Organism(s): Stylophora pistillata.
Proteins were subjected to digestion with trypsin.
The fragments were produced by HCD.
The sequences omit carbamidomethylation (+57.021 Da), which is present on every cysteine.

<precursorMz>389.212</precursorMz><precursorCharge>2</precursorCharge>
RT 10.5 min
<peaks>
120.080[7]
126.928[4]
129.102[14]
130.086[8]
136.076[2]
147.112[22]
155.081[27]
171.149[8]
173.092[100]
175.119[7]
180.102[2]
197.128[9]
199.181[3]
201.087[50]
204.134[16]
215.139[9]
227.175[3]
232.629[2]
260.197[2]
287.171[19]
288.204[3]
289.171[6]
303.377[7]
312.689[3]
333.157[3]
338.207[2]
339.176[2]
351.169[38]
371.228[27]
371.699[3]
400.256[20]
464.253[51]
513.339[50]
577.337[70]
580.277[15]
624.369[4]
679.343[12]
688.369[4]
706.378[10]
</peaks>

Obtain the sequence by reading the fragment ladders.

Precursor neutral mass is 776.409 Da (m/z 389.212, charge state 2+).

y ions in order from the C-terminus, measured from water plus a proton (19.018):
y1 147.112: +128.094 = K
y2 204.134: +57.022 = G
y3 351.169: +147.035 = M(+15.99)
y4 464.253: +113.084 = L/I
y5 577.337: +113.084 = L/I
y6 706.378: +129.041 = E
Taking the last y ion from MH+ leaves 71.04 = A

The matched peptide is AEILM(+15.99)GK, calculated mass 776.410 Da. These steps cannot tell L from I.

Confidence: 0.99
Fragment assignments:
  147.112 y1
  204.134 y2
  351.169 y3
  464.253 y4
  232.629 y4++
  577.337 y5
  289.171 y5++
  706.378 y6
  201.087 b2
  129.102 y1-H2O
  130.086 y1-NH3
  287.171 y3-CH4SO
  333.157 y3-H2O
  400.256 y4-CH4SO
  513.339 y5-CH4SO
  688.369 y6-H2O
  173.092 a2
  199.181 IL-CO internal
  227.175 IL internal